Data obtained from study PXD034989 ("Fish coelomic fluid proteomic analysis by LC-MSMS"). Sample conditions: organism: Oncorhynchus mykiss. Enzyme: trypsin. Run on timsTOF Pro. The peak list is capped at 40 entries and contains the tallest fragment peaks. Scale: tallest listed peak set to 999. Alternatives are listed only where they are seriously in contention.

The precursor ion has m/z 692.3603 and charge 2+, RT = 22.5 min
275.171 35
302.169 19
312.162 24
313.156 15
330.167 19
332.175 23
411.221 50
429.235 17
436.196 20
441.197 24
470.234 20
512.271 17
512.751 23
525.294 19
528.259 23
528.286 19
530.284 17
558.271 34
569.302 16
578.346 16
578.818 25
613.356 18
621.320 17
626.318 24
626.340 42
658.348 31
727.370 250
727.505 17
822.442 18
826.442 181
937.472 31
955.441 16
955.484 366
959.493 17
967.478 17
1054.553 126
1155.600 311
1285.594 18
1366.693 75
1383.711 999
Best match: DITVEVTVDHQK [confident]
Error: +1.4 ppm; Matched intensity: 83%; Cleavages seen: 7 of 11; Observed mass: 1382.706 Da; Residues the ladder does not order: D1-I2, V8-H10, Q11-K12
Peak labels: 275.171 [y2]; 626.318 [y5]; 727.370 [y6]; 826.442 [y7]; 955.484 [y8]; 1054.553 [y9]; 1155.600 [y10]; 330.167 [b3]; 429.235 [b4]; 558.271 [b5]; 937.472 [y8-H2O]; 569.302 [y10-H2O^2]; 626.340 [y11-NH3^2]; 411.221 [b4-H2O]; 302.169 [a3]; 530.284 [a5]; 1383.711 [prec]